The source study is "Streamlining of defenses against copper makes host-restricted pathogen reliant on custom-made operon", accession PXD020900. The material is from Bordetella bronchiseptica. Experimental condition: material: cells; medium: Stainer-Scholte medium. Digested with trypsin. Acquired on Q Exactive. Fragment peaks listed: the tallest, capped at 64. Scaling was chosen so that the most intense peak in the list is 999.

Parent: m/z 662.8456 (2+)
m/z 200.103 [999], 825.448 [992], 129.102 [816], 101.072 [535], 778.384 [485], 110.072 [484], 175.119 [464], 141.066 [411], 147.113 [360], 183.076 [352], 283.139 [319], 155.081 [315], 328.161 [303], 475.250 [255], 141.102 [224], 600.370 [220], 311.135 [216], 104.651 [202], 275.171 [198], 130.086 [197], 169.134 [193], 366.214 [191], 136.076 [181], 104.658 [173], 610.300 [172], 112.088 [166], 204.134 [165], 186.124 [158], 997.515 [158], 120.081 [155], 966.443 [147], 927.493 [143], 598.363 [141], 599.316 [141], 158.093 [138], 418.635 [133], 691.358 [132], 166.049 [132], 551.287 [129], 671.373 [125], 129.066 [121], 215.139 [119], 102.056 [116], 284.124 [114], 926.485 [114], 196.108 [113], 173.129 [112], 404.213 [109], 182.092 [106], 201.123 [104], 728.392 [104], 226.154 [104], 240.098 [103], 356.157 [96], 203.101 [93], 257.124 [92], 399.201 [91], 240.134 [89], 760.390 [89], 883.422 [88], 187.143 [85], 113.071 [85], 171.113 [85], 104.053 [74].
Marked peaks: {"b2": 200.10, "y9": 825.45, "y1-H2O": 129.10, "imm. Q": 101.07, "y1": 147.11, "b2-NH3": 183.08, "b3": 328.16, "y5": 475.25, "b3-NH3": 311.14, "y3": 275.17, "y1-NH3": 130.09, "y2": 204.13, "y2-H2O": 186.12, "y7": 671.37, "imm. E": 102.06, "y10": 926.49, "y4": 404.21, "b2-H2O": 182.09, "y8": 728.39, "b4": 399.20}
Candidate sequences:
- AQQATPGPVAEAGK (almost certain)
Mods: none
Calculated monoisotopic mass: 1323.6783 Da
Share of listed intensity explained: 46%
Cleavages seen: 11 of 13
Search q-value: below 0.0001
Protein's organism: Bordetella bronchiseptica